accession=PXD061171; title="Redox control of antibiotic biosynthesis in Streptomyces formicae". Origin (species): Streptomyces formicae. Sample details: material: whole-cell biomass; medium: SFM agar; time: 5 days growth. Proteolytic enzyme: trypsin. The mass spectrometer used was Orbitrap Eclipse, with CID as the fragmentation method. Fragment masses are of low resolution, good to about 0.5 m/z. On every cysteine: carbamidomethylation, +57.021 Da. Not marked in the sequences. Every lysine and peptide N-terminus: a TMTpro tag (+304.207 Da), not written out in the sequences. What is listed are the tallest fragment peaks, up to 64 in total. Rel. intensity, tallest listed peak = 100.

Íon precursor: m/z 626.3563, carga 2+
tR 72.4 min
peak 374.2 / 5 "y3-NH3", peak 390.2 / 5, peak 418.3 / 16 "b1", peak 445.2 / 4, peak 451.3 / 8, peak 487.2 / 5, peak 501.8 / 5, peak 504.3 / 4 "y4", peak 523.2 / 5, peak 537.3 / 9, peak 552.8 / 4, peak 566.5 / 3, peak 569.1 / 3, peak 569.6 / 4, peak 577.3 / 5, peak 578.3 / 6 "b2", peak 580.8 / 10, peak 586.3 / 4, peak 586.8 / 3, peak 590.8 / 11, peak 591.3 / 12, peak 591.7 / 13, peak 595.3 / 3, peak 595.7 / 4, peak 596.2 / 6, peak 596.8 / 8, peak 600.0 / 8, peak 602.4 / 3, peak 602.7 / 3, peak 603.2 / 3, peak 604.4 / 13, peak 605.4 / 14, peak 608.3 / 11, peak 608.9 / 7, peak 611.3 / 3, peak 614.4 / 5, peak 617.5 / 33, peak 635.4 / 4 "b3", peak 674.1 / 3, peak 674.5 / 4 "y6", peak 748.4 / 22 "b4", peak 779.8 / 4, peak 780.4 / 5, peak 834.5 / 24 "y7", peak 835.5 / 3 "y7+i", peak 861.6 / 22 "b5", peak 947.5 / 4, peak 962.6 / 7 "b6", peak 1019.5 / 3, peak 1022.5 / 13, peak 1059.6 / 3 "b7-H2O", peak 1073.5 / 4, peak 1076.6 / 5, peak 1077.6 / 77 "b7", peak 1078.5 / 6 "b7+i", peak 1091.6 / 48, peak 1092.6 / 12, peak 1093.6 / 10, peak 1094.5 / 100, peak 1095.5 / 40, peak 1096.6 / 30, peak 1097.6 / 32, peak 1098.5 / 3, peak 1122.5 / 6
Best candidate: LCGILTDR
Probability: 99%
Mods: only the fixed ones
Molecular formula: C47[13C]7H95N13[15N]2O16S
Error: +0.2 ppm
Explained intensity: 27%
Cleavages seen: 7 of 7
Observed mass: 1250.698 Da
Order not shown by the fragments: none